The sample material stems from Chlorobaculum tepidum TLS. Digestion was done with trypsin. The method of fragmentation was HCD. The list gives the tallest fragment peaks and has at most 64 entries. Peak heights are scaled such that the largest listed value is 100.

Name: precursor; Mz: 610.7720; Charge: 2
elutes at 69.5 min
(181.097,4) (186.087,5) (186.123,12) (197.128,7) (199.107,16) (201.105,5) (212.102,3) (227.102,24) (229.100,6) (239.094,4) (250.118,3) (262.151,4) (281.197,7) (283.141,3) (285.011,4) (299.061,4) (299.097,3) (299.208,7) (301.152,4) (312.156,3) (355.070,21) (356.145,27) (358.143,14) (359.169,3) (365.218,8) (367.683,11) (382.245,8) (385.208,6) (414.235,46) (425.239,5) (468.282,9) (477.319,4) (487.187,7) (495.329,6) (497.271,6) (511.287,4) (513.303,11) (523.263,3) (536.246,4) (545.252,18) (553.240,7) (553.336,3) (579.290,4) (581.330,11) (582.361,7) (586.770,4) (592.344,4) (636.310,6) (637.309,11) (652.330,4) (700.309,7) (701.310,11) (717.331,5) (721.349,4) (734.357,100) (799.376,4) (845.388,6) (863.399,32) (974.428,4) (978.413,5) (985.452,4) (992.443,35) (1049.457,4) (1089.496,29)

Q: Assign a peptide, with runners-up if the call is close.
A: MPEEPNFNSR
Confidence: 99%

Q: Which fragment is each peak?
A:
m/z 262.151: y2
m/z 523.263: y4
m/z 637.309: y5
m/z 734.357: y6
m/z 367.683: y6++
m/z 863.399: y7
m/z 992.443: y8
m/z 1089.496: y9
m/z 545.252: y9++
m/z 229.100: b2
m/z 358.143: b3
m/z 487.187: b4
m/z 359.169: y3-NH3
m/z 717.331: y6-NH3
m/z 845.388: y7-H2O
m/z 974.428: y8-H2O
m/z 536.246: y9-H2O++
m/z 201.105: a2
m/z 199.107: internal-PE-CO
m/z 212.102: internal-PN
m/z 227.102: internal-PE
m/z 356.145: internal-PEE

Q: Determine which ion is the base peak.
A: m/z 734.357 represents y6, namely the last 6 residues (PNFNSR), charge 1+.

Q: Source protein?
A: NADH-quinone oxidoreductase subunit D (nuoD, Q8KEC0), residues 309 to 318.

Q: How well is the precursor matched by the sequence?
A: The calculated m/z comes out at 610.7719, for an error of +0.2 ppm.